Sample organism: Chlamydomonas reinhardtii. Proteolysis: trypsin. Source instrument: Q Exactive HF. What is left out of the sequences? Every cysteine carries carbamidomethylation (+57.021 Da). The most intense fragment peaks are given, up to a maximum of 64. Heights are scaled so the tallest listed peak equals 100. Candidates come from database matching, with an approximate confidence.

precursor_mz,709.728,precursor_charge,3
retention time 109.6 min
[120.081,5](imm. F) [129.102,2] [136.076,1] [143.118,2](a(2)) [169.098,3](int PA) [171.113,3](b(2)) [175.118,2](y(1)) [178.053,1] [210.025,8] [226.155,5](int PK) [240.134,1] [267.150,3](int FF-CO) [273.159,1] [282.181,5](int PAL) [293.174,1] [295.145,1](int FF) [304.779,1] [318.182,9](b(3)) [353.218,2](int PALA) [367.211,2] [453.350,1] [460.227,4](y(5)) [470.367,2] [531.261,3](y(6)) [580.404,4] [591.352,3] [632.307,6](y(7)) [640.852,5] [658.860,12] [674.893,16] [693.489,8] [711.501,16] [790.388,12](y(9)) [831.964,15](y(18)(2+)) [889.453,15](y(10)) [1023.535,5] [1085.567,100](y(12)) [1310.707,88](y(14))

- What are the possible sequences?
  AVFFPALAPKPVVSATAGNGGR
Posterior probability: 0.99
Other possibilities: none close

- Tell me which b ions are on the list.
  b2 and b3.

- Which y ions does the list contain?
  y1, y5, y6, y7, y9, y10, y12, y14 and y18.

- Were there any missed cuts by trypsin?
  Zero missed sites.

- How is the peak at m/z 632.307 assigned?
  Identity of m/z 632.307: y(7) - the last 7 residues (TAGNGGR), charge 1+.